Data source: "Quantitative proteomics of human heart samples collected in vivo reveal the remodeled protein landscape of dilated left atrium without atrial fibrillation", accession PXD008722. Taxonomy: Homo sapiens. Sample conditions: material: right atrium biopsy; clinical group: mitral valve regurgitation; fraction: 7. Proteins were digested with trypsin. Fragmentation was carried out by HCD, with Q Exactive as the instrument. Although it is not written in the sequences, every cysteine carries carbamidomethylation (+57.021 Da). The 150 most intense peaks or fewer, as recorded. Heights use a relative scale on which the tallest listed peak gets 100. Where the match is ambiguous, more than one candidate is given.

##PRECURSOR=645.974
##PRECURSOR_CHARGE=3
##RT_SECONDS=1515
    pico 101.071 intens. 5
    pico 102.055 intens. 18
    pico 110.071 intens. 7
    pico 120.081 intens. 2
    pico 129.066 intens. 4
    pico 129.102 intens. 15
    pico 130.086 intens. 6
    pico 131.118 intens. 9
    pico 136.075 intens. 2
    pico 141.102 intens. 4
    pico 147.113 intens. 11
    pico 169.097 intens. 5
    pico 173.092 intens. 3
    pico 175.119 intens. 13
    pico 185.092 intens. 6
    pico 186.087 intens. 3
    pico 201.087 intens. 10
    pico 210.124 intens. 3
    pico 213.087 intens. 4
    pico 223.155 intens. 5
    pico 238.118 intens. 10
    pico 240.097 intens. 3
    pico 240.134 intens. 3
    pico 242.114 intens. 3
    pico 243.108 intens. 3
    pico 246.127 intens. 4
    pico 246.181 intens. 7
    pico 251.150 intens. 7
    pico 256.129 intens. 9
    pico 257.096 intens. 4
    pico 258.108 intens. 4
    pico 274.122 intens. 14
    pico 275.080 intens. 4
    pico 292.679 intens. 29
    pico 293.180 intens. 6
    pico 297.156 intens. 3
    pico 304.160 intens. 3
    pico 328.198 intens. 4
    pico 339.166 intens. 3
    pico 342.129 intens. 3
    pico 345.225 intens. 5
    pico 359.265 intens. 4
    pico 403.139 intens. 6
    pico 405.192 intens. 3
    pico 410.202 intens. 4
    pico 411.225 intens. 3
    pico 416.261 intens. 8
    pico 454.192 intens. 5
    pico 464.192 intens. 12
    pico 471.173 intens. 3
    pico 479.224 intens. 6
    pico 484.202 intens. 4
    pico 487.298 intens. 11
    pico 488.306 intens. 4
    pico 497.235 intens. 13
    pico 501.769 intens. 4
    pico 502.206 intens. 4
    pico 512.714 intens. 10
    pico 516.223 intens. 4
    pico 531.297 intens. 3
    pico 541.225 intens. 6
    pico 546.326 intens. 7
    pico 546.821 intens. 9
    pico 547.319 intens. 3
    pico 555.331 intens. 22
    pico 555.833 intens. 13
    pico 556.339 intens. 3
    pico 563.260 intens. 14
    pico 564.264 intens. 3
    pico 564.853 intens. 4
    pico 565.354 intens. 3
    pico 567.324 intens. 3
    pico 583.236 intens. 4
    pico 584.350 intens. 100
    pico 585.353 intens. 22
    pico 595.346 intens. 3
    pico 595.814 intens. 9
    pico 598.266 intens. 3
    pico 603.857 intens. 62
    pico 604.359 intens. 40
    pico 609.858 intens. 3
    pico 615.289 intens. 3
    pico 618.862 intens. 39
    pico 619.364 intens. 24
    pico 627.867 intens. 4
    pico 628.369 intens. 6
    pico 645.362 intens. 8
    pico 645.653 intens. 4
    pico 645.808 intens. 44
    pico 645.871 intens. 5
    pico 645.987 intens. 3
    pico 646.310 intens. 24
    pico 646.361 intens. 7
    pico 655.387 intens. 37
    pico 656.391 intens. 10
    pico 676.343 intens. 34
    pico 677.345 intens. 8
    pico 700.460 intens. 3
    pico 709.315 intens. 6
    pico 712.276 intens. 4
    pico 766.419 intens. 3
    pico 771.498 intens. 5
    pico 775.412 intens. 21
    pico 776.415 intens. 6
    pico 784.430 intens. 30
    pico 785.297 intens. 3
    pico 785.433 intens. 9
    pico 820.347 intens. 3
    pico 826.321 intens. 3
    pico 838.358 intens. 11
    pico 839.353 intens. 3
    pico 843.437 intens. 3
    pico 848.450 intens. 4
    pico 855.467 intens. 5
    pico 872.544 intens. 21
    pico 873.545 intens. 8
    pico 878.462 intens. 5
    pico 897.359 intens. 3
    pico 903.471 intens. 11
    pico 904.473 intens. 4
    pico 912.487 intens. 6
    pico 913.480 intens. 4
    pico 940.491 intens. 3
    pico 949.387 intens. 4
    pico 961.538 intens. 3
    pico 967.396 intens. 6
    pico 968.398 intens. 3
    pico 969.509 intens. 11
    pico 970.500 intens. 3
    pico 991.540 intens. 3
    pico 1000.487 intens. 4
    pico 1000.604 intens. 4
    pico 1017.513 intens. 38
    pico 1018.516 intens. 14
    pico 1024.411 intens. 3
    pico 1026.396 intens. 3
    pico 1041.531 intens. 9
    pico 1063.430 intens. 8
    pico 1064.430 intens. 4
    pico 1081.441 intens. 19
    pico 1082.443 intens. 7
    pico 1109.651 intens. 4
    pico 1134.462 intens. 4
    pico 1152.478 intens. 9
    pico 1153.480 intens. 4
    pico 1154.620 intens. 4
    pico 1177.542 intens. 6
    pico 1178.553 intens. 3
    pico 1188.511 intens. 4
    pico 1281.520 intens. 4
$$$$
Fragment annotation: y1 +R (175.119), y3 +GI (345.225), y4 +A (416.261), y5 +A (487.298), y6 +P (584.350), y6²⁺ (292.679), y7 +A (655.387), y7²⁺ (328.198), y8 +E (784.430), y9 +A (855.467), y10 +G (912.487), y11 +G (969.509), b2 +SP (185.092), b3 +A (256.129), b5 +PG (410.202), b6 +S (497.235), b8 +PD (709.315), b9 +E (838.358), b10 +E (967.396), b11 +G (1024.411), b12 +G (1081.441), b13 +A (1152.478), b14 +E (1281.520), y6-NH3 (567.324), y8-H2O (766.419), b3-H2O (238.118), b6-H2O (479.224), b9-H2O (820.347), b10-H2O (949.387), b12-H2O (1063.430), b13-H2O (1134.462), GGA internal (186.087), GAE-H2O internal (240.097), APA internal (240.134), PGS internal (242.114), GAE internal (258.108), PAAG internal (297.156), PGSP internal (339.166), PDE internal (342.129), PGSPD internal (454.192), PDEE internal (471.173), PGSPDE internal (583.236), immonium E (102.055), y6²⁺ 13C (293.180), y5 13C (488.306), y6 13C (585.353), y7 13C (656.391), y8 13C (785.433), b10 13C (968.398), b12-H2O 13C (1064.430), b12 13C (1082.443), b13 13C (1153.480)
Top hit: SPAPGSPDEEGGAEAPAAGIR 0.99
Modified residues: none; Elemental formula: C80H126N24O32; Calculated monoisotopic mass: 1934.8970 Da; Intensity explained: 38%; Cleavages seen: 16 of 20; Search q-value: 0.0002; From protein: Synemin (SYNM, O15061); Position in protein: 1044-1064; Order taken from the database: S1-P2, P4-G5, P7-D8, G19-I20
Looks chimeric with: ICNQVLVCER (2+), giving b2 (274.122), y2 (304.160), y3 (464.192), b4 (516.223), y4 (563.260), b5 (615.289), y5 (676.343), y6 (775.412), y7 (903.471), y8 (1017.513), y9 (1177.542)